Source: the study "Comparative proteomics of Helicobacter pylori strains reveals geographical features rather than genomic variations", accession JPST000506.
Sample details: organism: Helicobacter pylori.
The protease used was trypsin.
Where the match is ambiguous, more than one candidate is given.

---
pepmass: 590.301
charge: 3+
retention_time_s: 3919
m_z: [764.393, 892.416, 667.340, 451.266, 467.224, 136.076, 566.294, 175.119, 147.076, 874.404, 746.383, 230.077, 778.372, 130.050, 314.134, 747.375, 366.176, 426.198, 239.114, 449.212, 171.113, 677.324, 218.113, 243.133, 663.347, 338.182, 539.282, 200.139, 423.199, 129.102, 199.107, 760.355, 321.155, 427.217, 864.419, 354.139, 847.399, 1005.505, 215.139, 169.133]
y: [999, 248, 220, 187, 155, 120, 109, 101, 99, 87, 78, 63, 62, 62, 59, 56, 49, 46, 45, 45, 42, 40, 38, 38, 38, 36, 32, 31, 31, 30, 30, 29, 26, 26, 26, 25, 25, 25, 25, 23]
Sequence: IDHTPVDNLPTDLYR
Match probability: 99%
Lower-ranked matches: none in contention
Mods: none
Bonds covered: 11 of 14
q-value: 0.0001
Measured neutral mass: 1767.881 Da
Peak identities:
136.076	immonium Y
171.113	internal-TP-CO
175.119	y1
199.107	internal-TP
230.077	internal-DN
239.114	internal-HT
314.134	internal-PTD
321.155	y2-NH3
338.182	y2
354.139	internal-DHT
366.176	b3
426.198	internal-PVDN
427.217	internal-LPTD
449.212	b4-H2O
451.266	y3
467.224	b4
539.282	internal-PVDNL
566.294	y4
663.347	b6
667.340	y5
746.383	y6-H2O
760.355	b7-H2O
764.393	y6
778.372	b7
864.419	a8
874.404	b8-H2O
892.416	b8
1005.505	b9